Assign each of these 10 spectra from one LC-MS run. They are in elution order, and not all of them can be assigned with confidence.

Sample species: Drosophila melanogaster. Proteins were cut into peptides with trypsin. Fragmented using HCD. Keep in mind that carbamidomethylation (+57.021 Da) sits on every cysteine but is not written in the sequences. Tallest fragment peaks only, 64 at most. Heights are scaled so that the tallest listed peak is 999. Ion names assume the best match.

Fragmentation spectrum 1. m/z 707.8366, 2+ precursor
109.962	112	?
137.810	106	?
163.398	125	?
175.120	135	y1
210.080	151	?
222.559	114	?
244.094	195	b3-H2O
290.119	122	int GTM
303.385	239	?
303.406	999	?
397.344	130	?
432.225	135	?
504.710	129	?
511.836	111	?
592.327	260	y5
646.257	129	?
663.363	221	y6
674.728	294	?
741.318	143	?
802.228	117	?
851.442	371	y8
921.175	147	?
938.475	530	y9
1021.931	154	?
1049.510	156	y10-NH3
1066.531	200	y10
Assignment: SSSSQSSTAGTMKR
Probability correct: 0.90
Runners-up: none found
PTMs: none
Precursor error: +4.8 ppm
Share of listed intensity explained: 40%
Bonds covered: 6 of 13
From protein: Dehydrogenase/reductase 4 (Dhrs4, Q9VRJ4)
Neutral mass: 1413.659 Da
Specificity: one end was not made by the enzyme

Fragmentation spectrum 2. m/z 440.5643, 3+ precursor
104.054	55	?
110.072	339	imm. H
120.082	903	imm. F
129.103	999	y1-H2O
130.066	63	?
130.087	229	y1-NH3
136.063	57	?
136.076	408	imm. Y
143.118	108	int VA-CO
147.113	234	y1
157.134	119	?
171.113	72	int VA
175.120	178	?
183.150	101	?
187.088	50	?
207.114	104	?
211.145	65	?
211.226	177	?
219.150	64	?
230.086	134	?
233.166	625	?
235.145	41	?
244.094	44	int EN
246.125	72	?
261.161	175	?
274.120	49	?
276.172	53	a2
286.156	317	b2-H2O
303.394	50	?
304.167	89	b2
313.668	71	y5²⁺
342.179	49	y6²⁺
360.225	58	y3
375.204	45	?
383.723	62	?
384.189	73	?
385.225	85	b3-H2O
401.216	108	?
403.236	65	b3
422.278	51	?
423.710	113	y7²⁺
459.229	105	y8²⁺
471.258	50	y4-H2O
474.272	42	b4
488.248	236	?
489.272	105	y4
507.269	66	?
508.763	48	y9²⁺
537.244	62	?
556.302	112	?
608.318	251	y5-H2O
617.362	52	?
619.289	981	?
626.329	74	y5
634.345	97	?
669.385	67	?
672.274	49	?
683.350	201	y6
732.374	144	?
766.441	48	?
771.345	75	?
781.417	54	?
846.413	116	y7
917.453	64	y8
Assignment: [Formyl]-FKVAYGHENVK
Probability correct: 0.90
Runners-up: none found
PTMs: formylation on the N-terminus
Precursor error: +3.1 ppm
Share of listed intensity explained: 54%
Bonds covered: 8 of 10
From protein: Voltage-dependent anion-selective channel (porin, Q94920)
Neutral mass: 1318.671 Da

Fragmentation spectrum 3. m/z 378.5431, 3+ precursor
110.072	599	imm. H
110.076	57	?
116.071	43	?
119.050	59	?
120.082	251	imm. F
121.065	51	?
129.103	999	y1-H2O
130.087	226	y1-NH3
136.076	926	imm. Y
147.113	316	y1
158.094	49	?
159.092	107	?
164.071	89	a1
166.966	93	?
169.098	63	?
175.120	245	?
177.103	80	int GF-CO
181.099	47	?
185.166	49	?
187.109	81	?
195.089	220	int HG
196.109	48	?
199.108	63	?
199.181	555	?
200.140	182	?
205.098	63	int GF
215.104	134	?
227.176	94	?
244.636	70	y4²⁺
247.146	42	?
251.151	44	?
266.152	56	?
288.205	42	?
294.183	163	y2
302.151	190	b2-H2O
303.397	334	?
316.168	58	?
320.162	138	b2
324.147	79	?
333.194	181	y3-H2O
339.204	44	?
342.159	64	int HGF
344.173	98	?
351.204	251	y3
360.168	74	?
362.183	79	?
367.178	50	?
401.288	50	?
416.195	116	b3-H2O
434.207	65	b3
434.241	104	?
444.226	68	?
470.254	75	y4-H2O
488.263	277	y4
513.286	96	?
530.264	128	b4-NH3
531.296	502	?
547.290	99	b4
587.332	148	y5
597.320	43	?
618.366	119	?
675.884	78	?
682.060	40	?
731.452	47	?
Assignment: [Formyl]-YKNLVHGFK
Probability correct: 0.90
Runners-up: none found
PTMs: formylation on the N-terminus
Precursor error: +4.0 ppm
Share of listed intensity explained: 58%
Bonds covered: 7 of 8
From protein: Phosphate carrier protein, mitochondrial (Mpcp2, Q9XZE4)
Neutral mass: 1132.607 Da

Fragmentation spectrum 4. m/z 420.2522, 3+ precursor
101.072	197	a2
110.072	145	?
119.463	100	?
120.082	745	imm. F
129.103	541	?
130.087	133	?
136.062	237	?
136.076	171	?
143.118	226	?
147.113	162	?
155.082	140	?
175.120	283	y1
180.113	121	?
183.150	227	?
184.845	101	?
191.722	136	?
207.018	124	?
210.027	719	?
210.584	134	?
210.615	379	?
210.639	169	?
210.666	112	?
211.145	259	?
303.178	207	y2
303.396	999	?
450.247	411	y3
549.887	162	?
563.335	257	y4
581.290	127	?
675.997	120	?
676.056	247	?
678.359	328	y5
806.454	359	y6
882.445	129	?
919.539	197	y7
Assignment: AGPLLKDIFQR as its M+1 isotope
Probability correct: 0.99
Runners-up: none found
PTMs: none
Share of listed intensity explained: 33%
Bonds covered: 7 of 10
From protein: acid phosphatase (Acph-1, Q8I0P9)
Neutral mass: 1257.735 Da (M+1 peak)

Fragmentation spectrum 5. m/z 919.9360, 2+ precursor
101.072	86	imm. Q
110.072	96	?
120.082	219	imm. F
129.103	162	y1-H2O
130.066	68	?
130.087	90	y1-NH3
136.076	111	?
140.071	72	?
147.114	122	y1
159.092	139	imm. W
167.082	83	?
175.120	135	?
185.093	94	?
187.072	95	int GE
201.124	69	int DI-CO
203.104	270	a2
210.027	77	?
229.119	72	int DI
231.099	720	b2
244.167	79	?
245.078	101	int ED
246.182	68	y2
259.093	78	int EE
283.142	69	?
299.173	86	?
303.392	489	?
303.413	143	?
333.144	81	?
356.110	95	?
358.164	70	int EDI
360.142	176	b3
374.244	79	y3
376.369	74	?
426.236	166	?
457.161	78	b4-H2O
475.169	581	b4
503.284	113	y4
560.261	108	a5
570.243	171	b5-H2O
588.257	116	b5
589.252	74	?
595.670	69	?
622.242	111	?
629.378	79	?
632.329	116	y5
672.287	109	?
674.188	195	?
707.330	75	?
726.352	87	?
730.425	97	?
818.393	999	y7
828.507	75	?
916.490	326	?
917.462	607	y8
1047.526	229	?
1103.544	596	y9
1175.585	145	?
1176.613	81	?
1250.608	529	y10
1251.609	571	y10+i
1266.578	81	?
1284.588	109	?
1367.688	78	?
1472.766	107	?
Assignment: TEEDIFWVGEEEQVK as its M+1 isotope
Probability correct: 0.99
Runners-up: none found
PTMs: none
Share of listed intensity explained: 63%
Bonds covered: 12 of 14
From protein: SD11922p (Spn55B, Q7JV69)
Neutral mass: 1837.857 Da (M+1 peak)

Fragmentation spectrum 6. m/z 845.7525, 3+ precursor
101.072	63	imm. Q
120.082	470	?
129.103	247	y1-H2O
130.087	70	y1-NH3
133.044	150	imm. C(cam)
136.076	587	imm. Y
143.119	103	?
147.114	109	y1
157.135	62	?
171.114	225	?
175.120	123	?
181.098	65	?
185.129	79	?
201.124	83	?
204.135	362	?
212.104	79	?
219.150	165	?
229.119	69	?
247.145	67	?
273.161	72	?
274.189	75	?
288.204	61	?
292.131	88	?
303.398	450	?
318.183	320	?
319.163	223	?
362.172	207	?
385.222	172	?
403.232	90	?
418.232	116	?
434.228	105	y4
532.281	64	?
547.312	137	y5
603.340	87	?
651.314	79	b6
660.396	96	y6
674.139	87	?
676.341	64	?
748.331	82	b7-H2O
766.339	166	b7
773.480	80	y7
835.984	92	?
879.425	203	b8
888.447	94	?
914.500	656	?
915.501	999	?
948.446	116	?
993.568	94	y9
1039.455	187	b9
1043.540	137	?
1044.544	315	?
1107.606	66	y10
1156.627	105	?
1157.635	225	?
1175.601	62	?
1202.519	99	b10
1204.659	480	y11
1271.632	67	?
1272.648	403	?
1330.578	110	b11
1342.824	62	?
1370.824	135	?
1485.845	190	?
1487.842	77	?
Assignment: EHLGDVDLCYQPNGYLILASEK as its M+1 isotope
Probability correct: 0.99
Runners-up: none found
PTMs: only the fixed ones
Share of listed intensity explained: 29%
Bonds covered: 13 of 21
Neutral mass: 2534.236 Da (M+1 peak)

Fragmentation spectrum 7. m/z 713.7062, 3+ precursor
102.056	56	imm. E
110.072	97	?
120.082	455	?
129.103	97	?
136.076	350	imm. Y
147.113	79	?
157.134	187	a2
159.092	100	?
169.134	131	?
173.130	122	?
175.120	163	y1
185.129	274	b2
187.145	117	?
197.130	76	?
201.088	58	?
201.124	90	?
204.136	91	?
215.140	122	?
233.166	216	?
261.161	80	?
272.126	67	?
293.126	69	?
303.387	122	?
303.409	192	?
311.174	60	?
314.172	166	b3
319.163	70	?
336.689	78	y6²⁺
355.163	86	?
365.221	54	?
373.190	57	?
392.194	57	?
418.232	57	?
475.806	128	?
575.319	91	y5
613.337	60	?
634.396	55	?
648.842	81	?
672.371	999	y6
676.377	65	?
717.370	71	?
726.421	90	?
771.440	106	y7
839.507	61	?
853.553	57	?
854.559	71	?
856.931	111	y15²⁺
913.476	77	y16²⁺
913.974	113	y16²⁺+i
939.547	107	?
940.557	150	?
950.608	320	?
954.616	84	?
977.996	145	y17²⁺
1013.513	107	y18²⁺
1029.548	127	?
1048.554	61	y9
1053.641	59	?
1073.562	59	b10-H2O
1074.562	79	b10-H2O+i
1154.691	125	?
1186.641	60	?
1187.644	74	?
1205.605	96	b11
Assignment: LAEISDVLVENYVPGTLER with a sodium ion in place of a proton (+21.982 Da) (unlocalised)
Probability correct: 0.90
Runners-up: none found
From protein: LP04613p (Dmel\CG10877, Q9VDL4)
Neutral mass: 2138.097 Da

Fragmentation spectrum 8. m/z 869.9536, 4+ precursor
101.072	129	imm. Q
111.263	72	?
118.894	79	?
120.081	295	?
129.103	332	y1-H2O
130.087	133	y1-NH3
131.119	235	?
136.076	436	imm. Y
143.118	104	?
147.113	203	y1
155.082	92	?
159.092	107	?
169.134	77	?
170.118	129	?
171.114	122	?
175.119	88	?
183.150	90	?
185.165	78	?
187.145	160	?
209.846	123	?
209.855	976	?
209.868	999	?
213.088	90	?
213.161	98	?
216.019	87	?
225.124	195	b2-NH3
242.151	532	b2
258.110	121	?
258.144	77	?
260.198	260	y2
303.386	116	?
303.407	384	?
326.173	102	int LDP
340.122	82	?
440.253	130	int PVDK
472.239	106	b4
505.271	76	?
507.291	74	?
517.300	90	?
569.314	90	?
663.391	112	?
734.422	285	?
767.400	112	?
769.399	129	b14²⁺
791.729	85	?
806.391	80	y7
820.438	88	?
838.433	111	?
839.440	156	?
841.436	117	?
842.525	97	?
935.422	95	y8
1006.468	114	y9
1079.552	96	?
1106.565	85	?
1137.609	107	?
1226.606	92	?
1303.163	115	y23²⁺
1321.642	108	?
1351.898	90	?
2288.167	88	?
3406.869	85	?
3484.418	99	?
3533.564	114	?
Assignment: IQETLGLDPVDKEVIVLYEGEKAEQSTDDLK as its M+2 isotope
Probability correct: 0.90
Runners-up: none found
PTMs: none
Share of listed intensity explained: 30%
Bonds covered: 9 of 30
From protein: Large ribosomal subunit protein bL32m (mRpL32, Q9V9Z1)
Neutral mass: 3475.785 Da (M+2 peak)

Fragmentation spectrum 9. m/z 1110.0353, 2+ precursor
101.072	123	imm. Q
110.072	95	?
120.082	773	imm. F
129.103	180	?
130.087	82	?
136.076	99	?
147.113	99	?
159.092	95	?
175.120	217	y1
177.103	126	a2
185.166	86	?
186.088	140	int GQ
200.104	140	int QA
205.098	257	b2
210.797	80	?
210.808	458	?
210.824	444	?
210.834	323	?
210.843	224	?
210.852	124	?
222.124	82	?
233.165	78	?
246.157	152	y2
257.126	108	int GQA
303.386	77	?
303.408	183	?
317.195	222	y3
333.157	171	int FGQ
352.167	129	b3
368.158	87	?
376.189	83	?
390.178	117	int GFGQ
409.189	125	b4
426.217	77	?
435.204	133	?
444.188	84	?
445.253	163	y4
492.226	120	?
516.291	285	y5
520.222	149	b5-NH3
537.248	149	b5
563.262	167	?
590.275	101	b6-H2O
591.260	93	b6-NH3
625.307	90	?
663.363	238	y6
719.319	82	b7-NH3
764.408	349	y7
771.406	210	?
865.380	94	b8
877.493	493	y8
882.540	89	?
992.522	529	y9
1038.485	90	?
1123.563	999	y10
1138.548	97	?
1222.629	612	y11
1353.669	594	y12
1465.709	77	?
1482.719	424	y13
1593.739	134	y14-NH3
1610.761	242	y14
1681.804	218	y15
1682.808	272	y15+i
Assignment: FGFGQAQEMVMDLTFAQAAR as its M+1 isotope
Probability correct: 0.99
Runners-up: none found
PTMs: none
Share of listed intensity explained: 68%
Bonds covered: 18 of 19
Neutral mass: 2218.056 Da (M+1 peak)

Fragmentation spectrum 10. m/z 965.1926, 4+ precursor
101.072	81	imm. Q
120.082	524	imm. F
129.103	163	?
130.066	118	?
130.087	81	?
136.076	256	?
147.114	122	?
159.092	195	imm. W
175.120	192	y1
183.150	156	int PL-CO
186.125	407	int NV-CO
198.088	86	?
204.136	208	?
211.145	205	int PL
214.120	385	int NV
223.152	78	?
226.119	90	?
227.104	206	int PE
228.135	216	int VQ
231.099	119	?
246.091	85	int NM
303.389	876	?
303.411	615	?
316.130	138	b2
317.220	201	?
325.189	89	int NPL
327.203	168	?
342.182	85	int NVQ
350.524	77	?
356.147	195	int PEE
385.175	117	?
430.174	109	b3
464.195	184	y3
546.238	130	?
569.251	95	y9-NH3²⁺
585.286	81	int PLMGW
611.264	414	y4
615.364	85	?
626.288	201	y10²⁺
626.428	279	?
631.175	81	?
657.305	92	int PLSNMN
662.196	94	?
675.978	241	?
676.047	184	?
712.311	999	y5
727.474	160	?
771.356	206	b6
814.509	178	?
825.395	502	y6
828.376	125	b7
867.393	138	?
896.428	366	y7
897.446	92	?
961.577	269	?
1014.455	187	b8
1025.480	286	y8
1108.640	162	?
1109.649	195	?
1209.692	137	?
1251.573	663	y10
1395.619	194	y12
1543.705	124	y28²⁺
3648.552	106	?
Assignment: WENPLMGWASSGDPLSNMNVQFGSPEEAITFCER as its M+1 isotope
Probability correct: 0.80
Runners-up: none found
Neutral mass: 3856.741 Da (M+1 peak)